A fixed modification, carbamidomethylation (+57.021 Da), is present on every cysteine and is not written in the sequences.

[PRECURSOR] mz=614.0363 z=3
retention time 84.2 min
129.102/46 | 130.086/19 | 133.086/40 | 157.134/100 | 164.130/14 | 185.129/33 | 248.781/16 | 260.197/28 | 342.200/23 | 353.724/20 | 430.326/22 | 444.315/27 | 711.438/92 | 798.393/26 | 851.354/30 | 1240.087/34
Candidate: AIGKVELPQEAFLAILK
Confidence: 0.90
Error: +0.1 ppm; Matched intensity: 64%; From protein: Elongation factor 4 (lepA, O25122)
Labelled peaks:
129.102/46 = y1-H2O | 130.086/19 = y1-NH3 | 133.086/40 = none | 157.134/100 = a2 | 164.130/14 = none | 185.129/33 = b2 | 248.781/16 = none | 260.197/28 = y2 | 342.200/23 = VEL internal | 353.724/20 = none | 430.326/22 = none | 444.315/27 = y4 | 711.438/92 = b7 | 798.393/26 = none | 851.354/30 = none | 1240.087/34 = none

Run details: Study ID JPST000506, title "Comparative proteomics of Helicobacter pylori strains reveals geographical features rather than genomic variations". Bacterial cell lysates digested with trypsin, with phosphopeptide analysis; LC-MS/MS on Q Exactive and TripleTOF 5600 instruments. Conditions of this sample: organism: Helicobacter pylori. Proteolysis: trypsin.